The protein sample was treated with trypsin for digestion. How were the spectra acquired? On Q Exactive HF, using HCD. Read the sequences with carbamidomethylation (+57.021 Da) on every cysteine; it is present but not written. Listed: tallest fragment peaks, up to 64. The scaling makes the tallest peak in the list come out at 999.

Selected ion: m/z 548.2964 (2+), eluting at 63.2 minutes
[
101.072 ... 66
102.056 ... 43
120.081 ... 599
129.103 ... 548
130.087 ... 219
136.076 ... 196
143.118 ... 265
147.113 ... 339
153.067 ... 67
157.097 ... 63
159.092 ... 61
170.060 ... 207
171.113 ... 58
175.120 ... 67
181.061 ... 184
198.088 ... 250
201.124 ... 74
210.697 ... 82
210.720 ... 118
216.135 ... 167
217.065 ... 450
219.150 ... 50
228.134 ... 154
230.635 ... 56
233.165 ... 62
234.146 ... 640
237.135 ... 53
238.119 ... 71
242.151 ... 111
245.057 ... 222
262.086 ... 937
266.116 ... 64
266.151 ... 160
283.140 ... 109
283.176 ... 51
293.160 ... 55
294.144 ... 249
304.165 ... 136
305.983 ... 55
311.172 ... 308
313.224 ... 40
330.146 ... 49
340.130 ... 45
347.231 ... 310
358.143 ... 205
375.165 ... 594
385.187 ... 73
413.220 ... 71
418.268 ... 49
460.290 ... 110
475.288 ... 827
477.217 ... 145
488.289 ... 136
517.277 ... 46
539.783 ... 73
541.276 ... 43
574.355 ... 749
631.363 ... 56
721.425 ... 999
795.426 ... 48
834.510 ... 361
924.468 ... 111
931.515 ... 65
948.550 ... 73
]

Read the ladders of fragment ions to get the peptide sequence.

Precursor m/z 548.2964, charge 2+, neutral mass 1094.578 Da.

y ladder from the C-terminus, baseline water + proton = 19.018:
y1 147.113: +128.095 = K
y2 234.146: +87.033 = S
y3 347.231: +113.085 = L/I
y4 418.268: +71.037 = A
y5 475.288: +57.020 = G
y6 574.355: +99.067 = V
y7 721.425: +147.070 = F
y8 834.510: +113.085 = L/I
y9 948.550: +114.040 = N
Interval from the last y ion to the full peptide (MH+): 147.04 = M(+15.99)

b series, N-terminal end first, starting from the mass of a proton (1.007):
b2 262.086: +261.079 = possibly C(+57.02) + T, or M(+15.99) + N
b3 375.165: +113.079 = L/I

The matching sequence is M[+15.9949]NLFVGALSK, which has a calculated mass of 1094.579 Da. The steps do not tell L from I, so the letters chosen there are not shown by the ladders.

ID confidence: 99%
Identified fragments: y_7+ (721.425); b_2+ (262.086); y_5+ (475.288); y_6+ (574.355); y_2+ (234.146); imm. F (120.081); b_3+ (375.165); y_1-H2O+ (129.103); y_8+ (834.510); y_1+ (147.113); y_3+ (347.231); b_3-CH4SO+ (311.172); b_2-CH4SO+ (198.088); b_2-NH3+ (245.057); y_1-NH3+ (130.087); b_3-NH3+ (358.143); y_2-H2O+ (216.135); internal NL (228.134); internal FVG (304.165); internal GAL (242.151); internal LS (201.124); prec-NH3++ (539.783); y_9+ (948.550); y_9-NH3+ (931.515); internal VG (157.097); y_4+ (418.268)